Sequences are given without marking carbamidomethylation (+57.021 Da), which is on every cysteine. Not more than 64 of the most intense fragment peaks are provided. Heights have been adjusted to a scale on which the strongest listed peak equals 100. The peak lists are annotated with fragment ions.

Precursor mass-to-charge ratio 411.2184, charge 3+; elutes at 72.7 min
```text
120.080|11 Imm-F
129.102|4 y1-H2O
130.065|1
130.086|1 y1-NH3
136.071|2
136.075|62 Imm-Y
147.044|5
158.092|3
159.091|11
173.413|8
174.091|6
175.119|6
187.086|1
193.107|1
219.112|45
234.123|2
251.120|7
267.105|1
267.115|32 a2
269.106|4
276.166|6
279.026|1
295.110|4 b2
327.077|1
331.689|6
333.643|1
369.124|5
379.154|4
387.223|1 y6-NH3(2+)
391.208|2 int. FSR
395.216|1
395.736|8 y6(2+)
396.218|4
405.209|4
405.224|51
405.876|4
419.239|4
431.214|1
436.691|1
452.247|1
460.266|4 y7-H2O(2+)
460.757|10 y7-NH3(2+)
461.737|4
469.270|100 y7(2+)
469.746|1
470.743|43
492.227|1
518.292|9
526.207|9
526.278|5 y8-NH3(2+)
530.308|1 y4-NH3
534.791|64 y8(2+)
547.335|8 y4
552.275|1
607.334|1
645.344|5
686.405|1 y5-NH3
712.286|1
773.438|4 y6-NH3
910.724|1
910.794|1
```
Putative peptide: YMFSRPFRK, 0.85 or something unlisted, 0.15
Modifications: none | Elemental formula: C58H86N16O12S | Protein match: Large ribosomal subunit protein eL21 (RPL21, P46778) | Protein positions: 13-21 | Taxon: Homo sapiens | Stretches of unproven order: S4-R5, P6-K9

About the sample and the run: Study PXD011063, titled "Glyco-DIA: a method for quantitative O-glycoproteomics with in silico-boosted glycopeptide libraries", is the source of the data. The origin of the sample is Homo sapiens. Experimental condition: material: cells; extract: tryptic digest, VVA lectin enrichment (Tn glycopeptides). Proteins were subjected to digestion with trypsin. Spectra from Orbitrap Fusion, fragmentation method HCD.